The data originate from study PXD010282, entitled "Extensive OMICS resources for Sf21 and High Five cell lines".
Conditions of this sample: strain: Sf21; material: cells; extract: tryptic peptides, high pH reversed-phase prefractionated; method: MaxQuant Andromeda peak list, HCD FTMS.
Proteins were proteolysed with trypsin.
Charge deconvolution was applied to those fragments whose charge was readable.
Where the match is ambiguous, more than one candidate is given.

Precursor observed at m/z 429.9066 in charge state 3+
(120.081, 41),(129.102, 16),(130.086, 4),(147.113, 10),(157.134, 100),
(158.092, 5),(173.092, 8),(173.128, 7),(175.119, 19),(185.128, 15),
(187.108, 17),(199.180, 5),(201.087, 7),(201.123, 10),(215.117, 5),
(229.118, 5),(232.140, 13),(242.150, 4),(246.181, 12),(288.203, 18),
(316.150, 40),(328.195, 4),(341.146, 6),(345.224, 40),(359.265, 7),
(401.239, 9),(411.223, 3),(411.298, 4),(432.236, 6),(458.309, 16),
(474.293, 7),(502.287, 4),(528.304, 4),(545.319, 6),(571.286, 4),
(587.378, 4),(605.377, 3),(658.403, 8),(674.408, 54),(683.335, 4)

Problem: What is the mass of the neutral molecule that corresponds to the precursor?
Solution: 1286.698 Da [(m/z − 1.00728) × 3].

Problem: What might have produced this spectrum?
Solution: DVKPENFLIGR
Reliability: confident, 99%

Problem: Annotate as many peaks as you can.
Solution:
ion	m/z
y1 +R	175.119
y2 +G	232.140
y3 +I	345.224
y4 +L	458.309
y5 +F	605.377
b6	683.335
y1-NH3	158.092
y2-NH3	215.117
y3-NH3	328.195
y9-H2O++	528.304
a2	187.108
PEN internal	341.146
Imm-F	120.081

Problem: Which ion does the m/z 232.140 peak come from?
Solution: m/z 232.140 is due to y2, that is, the last 2 residues (GR), charge 1+.